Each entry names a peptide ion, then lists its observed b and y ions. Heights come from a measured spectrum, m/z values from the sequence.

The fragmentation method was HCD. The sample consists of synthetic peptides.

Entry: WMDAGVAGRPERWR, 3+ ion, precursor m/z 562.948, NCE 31
  175.119,30 (y1+)
  259.153,10 (y3++)
  318.127,40 (b2+)
  361.198,20 (y2+)
  372.201,10 (y5++)
  433.154,30 (b3+)
  478.762,30 (y7++)
  514.281,100 (y8++)
  517.299,20 (y3+)
  563.815,110 (y9++)
  592.326,250 (y10++)
  627.844,420 (y11++)
  646.342,10 (y4+)
  685.358,999 (y12++)
  750.878,579 (y13++)

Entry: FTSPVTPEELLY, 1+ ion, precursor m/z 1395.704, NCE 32
  182.081,40 (y1+)
  249.123,160 (b2+)
  295.165,140 (y2+)
  336.155,110 (b3+)
  408.249,30 (y3+)
  433.208,220 (b4+)
  532.277,210 (b5+)
  537.292,70 (y4+)
  633.324,290 (b6+)
  730.377,60 (b7+)
  763.387,999 (y6+)
  859.420,70 (b8+)
  864.435,240 (y7+)
  988.462,150 (b9+)
  1060.556,140 (y9+)
  1101.546,90 (b10+)
  1147.588,40 (y10+)

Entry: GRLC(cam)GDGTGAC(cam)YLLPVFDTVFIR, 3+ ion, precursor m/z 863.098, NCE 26
  175.119,20 (y1+)
  435.271,20 (y3+)
  473.214,20 (b10++)
  487.245,10 (b4+)
  534.340,20 (y4+)
  547.306,310 (y9++)
  553.229,60 (b11++)
  603.848,70 (y10++)
  634.761,160 (b12++)
  635.388,50 (y5+)
  659.293,30 (b6+)
  691.303,210 (b13++)
  747.845,100 (b14++)
  750.414,50 (y6+)
  817.362,20 (b8+)
  897.483,140 (y7+)
  945.421,40 (b10+)
  996.551,40 (y8+)
  1093.604,999 (y9+)
  1105.451,50 (b11+)
  1206.688,120 (y10+)
  1268.515,70 (b12+)
  1319.772,30 (y11+)
  1381.599,80 (b13+)
  1482.836,10 (y12+)
  1494.683,130 (b14+)

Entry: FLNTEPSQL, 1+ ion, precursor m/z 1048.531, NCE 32
  260.160,250 (y2+)
  261.160,240 (b2+)
  347.193,210 (y3+)
  375.203,150 (b3+)
  444.245,999 (y4+)
  476.250,80 (b4+)
  573.288,20 (y5+)
  605.293,40 (b5+)

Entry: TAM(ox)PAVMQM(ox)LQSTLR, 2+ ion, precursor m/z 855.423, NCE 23
  320.127,272 (b3+)
  476.283,182 (y4+)
  488.217,91 (b5+)
  587.286,272 (b6+)
  604.341,91 (y5+)
  695.863,999 (y12++)
  717.425,91 (y6+)
  718.326,45 (b7+)
  769.380,545 (y13++)
  864.461,91 (y7+)
  992.519,182 (y8+)
  1123.560,500 (y9+)
  1222.628,182 (y10+)
  1390.718,636 (y12+)

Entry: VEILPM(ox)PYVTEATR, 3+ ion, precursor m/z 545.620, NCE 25
  175.119,80 (y1+)
  229.118,709 (b2+)
  289.151,70 (y5++)
  342.202,310 (b3+)
  347.204,90 (y3+)
  455.286,350 (b4+)
  468.743,420 (y8++)
  476.246,140 (y4+)
  552.339,250 (b5+)
  577.294,919 (y5+)
  590.787,999 (y10++)
  647.329,130 (y11++)
  676.362,699 (y6+)
  699.375,440 (b6+)
  839.426,180 (y7+)
  936.479,899 (y8+)
  959.491,70 (b8+)

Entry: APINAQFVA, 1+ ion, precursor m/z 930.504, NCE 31
  169.097,370 (b2+)
  282.181,210 (b3+)
  396.224,999 (b4+)
  467.261,679 (b5+)
  595.320,559 (b6+)
  742.388,350 (b7+)
  841.457,190 (b8+)

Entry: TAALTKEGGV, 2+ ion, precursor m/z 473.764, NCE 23
  118.086,20 (y1+)
  173.092,629 (b2+)
  175.108,20 (y2+)
  244.129,380 (b3+)
  245.137,30 (y5++)
  352.203,30 (y7++)
  357.213,80 (b4+)
  361.172,10 (y4+)
  387.721,50 (y8++)
  423.240,30 (y9++)
  458.261,20 (b5+)
  489.267,110 (y5+)
  590.314,549 (y6+)
  703.398,400 (y7+)
  772.420,20 (b8+)
  774.436,999 (y8+)
  829.441,30 (b9+)
  845.473,60 (y9+)

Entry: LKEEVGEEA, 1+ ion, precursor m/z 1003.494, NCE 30
  219.098,120 (y2+)
  242.186,460 (b2+)
  348.140,50 (y3+)
  371.229,400 (b3+)
  405.162,110 (y4+)
  500.271,739 (b4+)
  504.230,280 (y5+)
  599.340,999 (b5+)
  633.273,110 (y6+)
  656.361,310 (b6+)
  762.315,120 (y7+)
  785.404,729 (b7+)
  890.410,220 (y8+)
  914.447,689 (b8+)

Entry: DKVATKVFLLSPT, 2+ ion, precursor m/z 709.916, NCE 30
  120.066,20 (y1+)
  217.118,999 (y2+)
  244.129,100 (b2+)
  304.150,250 (y3+)
  343.198,80 (b3+)
  414.235,40 (b4+)
  515.282,20 (b5+)
  601.861,20 (b11++)
  643.377,30 (b6+)
  650.387,20 (b12++)
  742.446,40 (b7+)
  889.514,40 (b8+)
  904.550,10 (y8+)
  1002.598,60 (b9+)
  1005.598,20 (y9+)
  1076.635,40 (y10+)
  1115.682,150 (b10+)
  1175.703,40 (y11+)
  1202.714,240 (b11+)

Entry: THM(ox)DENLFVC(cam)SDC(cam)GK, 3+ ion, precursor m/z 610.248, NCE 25
  204.134,20 (y2+)
  239.114,10 (b2+)
  363.631,200 (y6++)
  364.165,60 (y3+)
  372.634,90 (b6++)
  413.165,200 (y7++)
  429.177,270 (b7++)
  479.192,60 (y4+)
  486.699,120 (y8++)
  501.176,20 (b4+)
  502.711,170 (b8++)
  543.241,20 (y9++)
  552.245,40 (b9++)
  566.224,290 (y5+)
  630.219,20 (b5+)
  726.255,999 (y6+)
  744.262,380 (b6+)
  825.323,789 (y7+)
  857.346,759 (b7+)
  972.391,330 (y8+)
  1004.414,390 (b8+)
  1103.483,100 (b9+)

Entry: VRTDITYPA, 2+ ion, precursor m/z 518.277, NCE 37
  187.108,999 (y2+)
  256.177,20 (b2+)
  350.171,20 (y3+)
  472.251,220 (b4+)
  585.336,90 (b5+)
  686.383,220 (b6+)
  849.446,200 (b7+)